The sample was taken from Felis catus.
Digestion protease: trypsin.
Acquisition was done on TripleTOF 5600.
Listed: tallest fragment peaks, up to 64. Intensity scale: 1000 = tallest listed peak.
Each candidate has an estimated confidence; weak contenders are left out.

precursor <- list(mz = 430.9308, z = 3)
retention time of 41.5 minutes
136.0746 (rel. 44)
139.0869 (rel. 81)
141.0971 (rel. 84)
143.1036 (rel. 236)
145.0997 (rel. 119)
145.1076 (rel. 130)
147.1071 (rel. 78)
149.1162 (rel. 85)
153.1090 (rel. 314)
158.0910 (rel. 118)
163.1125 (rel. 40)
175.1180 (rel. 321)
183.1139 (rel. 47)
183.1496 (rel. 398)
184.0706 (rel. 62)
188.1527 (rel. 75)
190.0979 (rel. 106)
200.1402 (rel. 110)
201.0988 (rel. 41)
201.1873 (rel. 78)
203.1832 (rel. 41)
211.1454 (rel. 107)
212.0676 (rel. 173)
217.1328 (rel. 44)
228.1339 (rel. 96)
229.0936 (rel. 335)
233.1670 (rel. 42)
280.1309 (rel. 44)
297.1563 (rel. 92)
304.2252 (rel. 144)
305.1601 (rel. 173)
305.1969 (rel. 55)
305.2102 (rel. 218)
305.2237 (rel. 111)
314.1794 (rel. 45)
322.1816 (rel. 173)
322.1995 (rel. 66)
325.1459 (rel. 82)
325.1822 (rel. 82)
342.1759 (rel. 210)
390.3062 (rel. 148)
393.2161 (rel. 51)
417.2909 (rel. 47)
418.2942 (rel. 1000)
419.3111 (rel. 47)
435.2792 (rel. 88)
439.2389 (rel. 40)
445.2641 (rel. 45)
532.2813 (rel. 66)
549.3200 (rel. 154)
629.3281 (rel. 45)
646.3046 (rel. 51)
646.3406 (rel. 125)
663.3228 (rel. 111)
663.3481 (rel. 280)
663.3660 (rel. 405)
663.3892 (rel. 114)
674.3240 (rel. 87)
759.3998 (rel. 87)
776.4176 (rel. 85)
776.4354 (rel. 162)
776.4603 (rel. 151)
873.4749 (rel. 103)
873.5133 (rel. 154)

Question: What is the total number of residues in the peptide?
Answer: 8 residues long.

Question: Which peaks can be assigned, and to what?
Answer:
m/z 175.1180: y1 +R
m/z 322.1816: y2 +F
m/z 435.2792: y3 +I
m/z 549.3200: y4 +N
m/z 663.3660: y5 +N
m/z 776.4354: y6 +L
m/z 873.4749: y7 +P
m/z 418.2942: b1 +(itraq8)-I
m/z 158.0910: y1-NH3
m/z 305.1601: y2-NH3
m/z 532.2813: y4-NH3
m/z 646.3406: y5-NH3
m/z 759.3998: y6-NH3
m/z 390.3062: a1
m/z 342.1759: internal-LNN
m/z 305.2102: tag ion

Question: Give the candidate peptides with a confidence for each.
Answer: (itraq8)-IPLNNIFR (confidence 99%)

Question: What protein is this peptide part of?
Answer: Lysosome-associated membrane glycoprotein 2 (LAMP2, A0ABI7VVB5), residues 203 to 210.

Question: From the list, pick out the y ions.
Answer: y1, y2, y3, y4, y5, y6 and y7.

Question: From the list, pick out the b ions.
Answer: b1.

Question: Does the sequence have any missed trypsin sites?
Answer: No missed sites.